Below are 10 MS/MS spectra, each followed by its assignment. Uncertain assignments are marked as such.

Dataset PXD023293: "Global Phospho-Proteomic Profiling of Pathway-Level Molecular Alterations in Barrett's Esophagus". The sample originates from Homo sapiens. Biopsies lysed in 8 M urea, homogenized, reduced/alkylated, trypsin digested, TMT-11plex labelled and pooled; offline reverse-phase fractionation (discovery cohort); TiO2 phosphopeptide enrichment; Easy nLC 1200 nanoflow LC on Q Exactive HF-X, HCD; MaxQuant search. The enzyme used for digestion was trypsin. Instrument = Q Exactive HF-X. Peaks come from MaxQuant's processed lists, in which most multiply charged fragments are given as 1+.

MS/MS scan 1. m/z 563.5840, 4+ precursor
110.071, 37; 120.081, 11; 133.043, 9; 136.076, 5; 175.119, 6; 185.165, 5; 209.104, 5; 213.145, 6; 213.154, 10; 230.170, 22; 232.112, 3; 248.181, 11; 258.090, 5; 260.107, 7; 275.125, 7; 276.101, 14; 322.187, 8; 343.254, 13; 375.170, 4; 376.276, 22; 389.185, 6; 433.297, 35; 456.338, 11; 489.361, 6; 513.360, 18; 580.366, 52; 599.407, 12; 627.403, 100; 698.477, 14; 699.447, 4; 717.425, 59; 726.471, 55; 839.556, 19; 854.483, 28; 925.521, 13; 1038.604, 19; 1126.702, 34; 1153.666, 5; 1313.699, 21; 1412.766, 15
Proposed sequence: no reliable match
Observed mass: 2250.307 Da

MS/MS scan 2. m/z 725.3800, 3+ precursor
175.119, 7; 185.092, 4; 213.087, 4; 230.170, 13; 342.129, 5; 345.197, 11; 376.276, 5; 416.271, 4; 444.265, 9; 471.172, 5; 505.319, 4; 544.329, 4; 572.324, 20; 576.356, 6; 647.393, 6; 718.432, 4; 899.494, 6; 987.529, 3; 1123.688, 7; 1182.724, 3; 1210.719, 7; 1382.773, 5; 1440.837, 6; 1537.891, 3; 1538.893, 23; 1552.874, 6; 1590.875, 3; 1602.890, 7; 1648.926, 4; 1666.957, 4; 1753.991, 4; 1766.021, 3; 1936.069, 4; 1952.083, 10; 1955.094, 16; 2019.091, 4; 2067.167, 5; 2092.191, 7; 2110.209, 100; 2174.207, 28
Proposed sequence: DPEEIEK(+229.16)EEQAAAEK(+229.16), 0.90
Error: +1.2 ppm
Observed mass: 2173.118 Da
Peak labels:
mz,ion
230.170,intact tag
576.356,y3
647.393,y4
471.172,b4
342.129,b3
376.276,y1
718.432,y5
213.087,b2
505.319,y2
185.092,a2
1590.875,y10

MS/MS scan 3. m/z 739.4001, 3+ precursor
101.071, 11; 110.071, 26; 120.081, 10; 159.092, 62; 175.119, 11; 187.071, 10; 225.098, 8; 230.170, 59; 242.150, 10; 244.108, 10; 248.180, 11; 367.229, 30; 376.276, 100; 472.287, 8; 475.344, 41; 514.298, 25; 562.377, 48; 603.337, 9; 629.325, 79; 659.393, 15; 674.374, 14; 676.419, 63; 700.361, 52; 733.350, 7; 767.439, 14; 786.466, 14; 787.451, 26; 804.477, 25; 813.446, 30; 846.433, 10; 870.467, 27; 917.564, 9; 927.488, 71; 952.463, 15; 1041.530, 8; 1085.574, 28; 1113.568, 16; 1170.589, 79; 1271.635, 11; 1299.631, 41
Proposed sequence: (+229.16)-HFN(+0.98)ALGGWGELQNSVK(+229.16), 0.99
Error: -0.3 ppm
Organism: Homo sapiens
Observed mass: 2215.178 Da
Peak labels:
mz,ion
376.276,y1
1170.589,b9
629.325,b3
927.488,b7
676.419,y4
159.092,W immonium
230.170,intact tag
700.361,b4
562.377,y3
475.344,y2
1299.631,b10
813.446,b5
367.229,b1
1085.574,a8
870.467,b6
787.451,y5-NH3
110.071,H immonium
804.477,y5
514.298,b2
1113.568,b8
659.393,y4-NH3
786.466,y5-H2O
101.071,Q immonium
1271.635,a10
242.150,int. LQ
244.108,int. GW
187.071,int. N(+0.98)A
120.081,F immonium
917.564,y6

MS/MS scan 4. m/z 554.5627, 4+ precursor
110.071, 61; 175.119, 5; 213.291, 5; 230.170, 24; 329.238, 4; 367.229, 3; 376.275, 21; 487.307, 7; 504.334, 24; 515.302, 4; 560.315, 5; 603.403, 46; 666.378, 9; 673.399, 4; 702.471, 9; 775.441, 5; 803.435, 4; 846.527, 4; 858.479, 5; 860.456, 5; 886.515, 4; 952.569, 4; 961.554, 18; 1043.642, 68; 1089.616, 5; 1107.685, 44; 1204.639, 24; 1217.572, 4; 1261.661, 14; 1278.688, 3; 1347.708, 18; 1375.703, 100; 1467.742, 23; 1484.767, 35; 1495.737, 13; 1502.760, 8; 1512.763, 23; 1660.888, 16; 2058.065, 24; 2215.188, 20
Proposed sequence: (+229.16)-C(+57.02)VK(+229.16)DQN(+0.98)GNHVVQK(+229.16) isolated at M+1, 0.90
Observed mass: 2214.222 Da (M+1 peak)
Peak labels:
mz,ion
1375.703,b8
110.071,H immonium
603.403,y3
1484.767,a9
230.170,intact tag
1204.639,b6
504.334,y2
1512.763,b9
376.275,y1
961.554,b4
1347.708,a8
1261.661,b7
1495.737,b9-NH3
702.471,y4
487.307,y2-NH3
1089.616,b5
846.527,b3

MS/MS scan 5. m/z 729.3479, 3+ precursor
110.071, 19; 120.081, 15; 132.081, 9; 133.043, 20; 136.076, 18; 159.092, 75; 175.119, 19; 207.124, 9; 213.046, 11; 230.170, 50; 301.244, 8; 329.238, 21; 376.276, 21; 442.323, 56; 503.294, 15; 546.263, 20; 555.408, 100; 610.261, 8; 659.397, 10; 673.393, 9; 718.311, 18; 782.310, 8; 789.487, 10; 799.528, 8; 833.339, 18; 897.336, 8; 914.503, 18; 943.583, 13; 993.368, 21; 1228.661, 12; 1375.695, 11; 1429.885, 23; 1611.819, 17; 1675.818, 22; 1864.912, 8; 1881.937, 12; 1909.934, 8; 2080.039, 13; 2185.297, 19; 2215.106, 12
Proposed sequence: (+229.16)-VIIPFSGWC(+57.02)DGN(+0.98)SNM(+15.99)SR, 0.95
Error: +3.8 ppm
Organism: Homo sapiens
Observed mass: 2185.022 Da
Peak labels:
mz,ion
555.408,b3
159.092,W immonium
442.323,b2
230.170,intact tag
993.368,y9-CH4SO
329.238,b1
546.263,y5-CH4SO
133.043,C(cam) immonium
175.119,y1
718.311,y7-CH4SO
833.339,y8-CH4SO
120.081,F immonium
943.583,b7
301.244,a1
799.528,b5
897.336,y8
610.261,y5
782.310,y7

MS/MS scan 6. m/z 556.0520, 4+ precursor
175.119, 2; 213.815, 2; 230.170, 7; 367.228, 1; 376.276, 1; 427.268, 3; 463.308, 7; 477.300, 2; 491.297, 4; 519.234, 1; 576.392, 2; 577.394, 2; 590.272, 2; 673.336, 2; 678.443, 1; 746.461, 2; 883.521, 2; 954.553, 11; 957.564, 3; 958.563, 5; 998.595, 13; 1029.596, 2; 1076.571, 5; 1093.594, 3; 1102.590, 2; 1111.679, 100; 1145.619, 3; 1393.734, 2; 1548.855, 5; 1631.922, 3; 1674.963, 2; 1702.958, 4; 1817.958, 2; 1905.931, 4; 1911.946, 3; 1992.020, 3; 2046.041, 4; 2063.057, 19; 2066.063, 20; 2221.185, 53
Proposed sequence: (+229.16)-SSPGN(+0.98)K(+229.16)DK(+229.16)EAPC(+57.02)SR, 0.80
Observed mass: 2220.179 Da
Peak labels:
mz,ion
2221.185,prec
230.170,intact tag
1548.855,y9
1076.571,y7
1702.958,b10
1145.619,b7
1631.922,b9
1817.958,y12
673.336,b5
175.119,y1
590.272,y5
1674.963,a10
519.234,y4

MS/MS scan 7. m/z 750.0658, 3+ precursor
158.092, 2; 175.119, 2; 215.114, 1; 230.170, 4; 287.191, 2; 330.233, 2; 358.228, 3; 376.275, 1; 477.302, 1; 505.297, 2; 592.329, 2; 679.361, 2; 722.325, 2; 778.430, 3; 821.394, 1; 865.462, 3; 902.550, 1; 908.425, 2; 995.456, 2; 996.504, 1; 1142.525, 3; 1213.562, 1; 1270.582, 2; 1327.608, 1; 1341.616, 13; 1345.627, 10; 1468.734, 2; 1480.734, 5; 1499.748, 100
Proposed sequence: (+229.16)-LSSSADAN(+0.98)GNAQPSSLAAK(+229.16), 0.40; (+229.16)-LSSSADANGN(+0.98)AQPSSLAAK(+229.16), 0.10
Positional isomers that this scan does not fully resolve.
Observed mass: 2247.176 Da
Peak labels under the best match:
mz,ion
230.170,intact tag
902.550,y7
376.275,y1

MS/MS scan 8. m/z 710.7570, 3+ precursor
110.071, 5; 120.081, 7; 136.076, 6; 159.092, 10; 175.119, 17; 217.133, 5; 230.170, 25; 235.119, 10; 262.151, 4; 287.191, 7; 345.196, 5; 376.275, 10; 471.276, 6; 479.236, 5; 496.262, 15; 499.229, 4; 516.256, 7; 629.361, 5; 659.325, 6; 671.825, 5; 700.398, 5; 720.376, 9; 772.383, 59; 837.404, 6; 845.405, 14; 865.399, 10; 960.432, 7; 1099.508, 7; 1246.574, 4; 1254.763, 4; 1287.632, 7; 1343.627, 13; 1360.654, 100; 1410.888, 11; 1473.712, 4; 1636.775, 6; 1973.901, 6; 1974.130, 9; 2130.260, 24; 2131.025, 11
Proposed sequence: (+229.16)-DIFN(+0.98)K(+229.16)GFGFGLVK(+229.16), 0.40
Observed mass: 2129.249 Da
Peak labels:
mz,ion
230.170,intact tag
2130.260,prec
1410.888,y9
376.275,y1
720.376,b4
120.081,F immonium
345.196,b1

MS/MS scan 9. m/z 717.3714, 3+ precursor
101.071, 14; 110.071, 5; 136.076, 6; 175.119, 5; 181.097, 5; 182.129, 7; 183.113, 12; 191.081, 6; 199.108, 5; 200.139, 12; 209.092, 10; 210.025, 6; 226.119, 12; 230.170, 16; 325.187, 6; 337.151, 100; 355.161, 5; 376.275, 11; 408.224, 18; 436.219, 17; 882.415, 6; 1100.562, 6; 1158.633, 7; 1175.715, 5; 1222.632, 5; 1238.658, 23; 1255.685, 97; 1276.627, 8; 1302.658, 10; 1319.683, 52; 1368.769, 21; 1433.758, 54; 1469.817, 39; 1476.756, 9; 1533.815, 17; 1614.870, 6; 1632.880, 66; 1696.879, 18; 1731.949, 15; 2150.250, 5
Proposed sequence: EPQVYTLPPSREEM(+15.99)TK(+229.16), 0.80; EPQVYTLPP(+15.99)SREEMTK(+229.16), 0.10
Positional isomers that this scan does not fully resolve.
Observed mass: 2149.092 Da
Peak labels under the best match:
mz,ion
337.151,b3-H2O
1255.685,y9-CH4SO
1632.880,y12-CH4SO
1319.683,y9
1469.817,y11-CH4SO
1368.769,y10-CH4SO
1696.879,y12
436.219,b4-H2O
1533.815,y11
230.170,intact tag
1731.949,y13-CH4SO
101.071,Q immonium
376.275,y1
209.092,b2-H2O
1302.658,y9-NH3
1158.633,y8-CH4SO
136.076,Y immonium
325.187,int. PQV
1222.632,y8
355.161,b3
199.108,a2

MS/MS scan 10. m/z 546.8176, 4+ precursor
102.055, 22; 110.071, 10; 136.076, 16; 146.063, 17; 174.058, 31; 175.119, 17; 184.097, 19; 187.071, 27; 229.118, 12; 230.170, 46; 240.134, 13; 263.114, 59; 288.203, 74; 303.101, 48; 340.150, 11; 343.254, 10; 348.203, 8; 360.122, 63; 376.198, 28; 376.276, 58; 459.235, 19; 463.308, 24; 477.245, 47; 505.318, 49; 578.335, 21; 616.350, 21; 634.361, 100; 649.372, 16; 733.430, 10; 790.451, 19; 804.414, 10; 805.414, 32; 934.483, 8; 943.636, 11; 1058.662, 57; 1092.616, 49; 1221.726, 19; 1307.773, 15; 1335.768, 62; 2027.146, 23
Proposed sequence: (+229.16)-IVSGK(+229.16)DYNVTAN(+0.98)SK(+229.16), 0.99
Error: +0.3 ppm
Organism: Homo sapiens
Observed mass: 2183.241 Da
Peak labels:
mz,ion
1335.768,b8
376.276,y1
1058.662,b6
230.170,intact tag
463.308,y2
578.335,y3
1221.726,b7
136.076,Y immonium
649.372,y4
1307.773,a8
943.636,b5
343.254,b1